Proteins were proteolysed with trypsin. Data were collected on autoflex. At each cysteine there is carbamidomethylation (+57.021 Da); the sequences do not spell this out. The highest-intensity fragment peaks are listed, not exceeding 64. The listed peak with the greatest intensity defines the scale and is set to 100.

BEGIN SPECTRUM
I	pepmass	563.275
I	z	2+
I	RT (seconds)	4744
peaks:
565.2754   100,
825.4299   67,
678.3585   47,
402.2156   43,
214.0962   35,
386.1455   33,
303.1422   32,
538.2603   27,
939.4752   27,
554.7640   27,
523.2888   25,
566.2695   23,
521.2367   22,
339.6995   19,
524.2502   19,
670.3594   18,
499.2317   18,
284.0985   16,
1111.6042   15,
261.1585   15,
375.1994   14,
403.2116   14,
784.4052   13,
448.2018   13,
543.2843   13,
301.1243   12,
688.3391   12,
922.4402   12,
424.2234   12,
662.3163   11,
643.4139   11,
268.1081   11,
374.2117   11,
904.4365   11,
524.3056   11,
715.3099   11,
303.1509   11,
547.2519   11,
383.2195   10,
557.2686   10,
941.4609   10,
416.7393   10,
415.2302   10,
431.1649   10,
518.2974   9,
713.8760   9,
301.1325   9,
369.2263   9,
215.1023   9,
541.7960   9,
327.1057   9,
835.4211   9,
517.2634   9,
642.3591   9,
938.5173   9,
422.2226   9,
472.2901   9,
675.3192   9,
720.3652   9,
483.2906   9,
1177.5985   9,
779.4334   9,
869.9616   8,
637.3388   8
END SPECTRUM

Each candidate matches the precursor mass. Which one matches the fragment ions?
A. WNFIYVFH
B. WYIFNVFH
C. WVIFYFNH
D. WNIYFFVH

A, sequence WNFIYVFH. Series b and y, matched ions: 8 for A, 3 for B, 1 for C and 4 for D.

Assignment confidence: very strong
Fragment ions:
284.10 b2-NH3
301.13 b2
303.14 y2
402.22 y3
424.22 int. FIY
431.16 b3-NH3
448.20 b3
523.29 int. FIYV
554.76 parent-NH3 2+
565.28 y4
678.36 y5
825.43 y6
922.44 y7-NH3
939.48 y7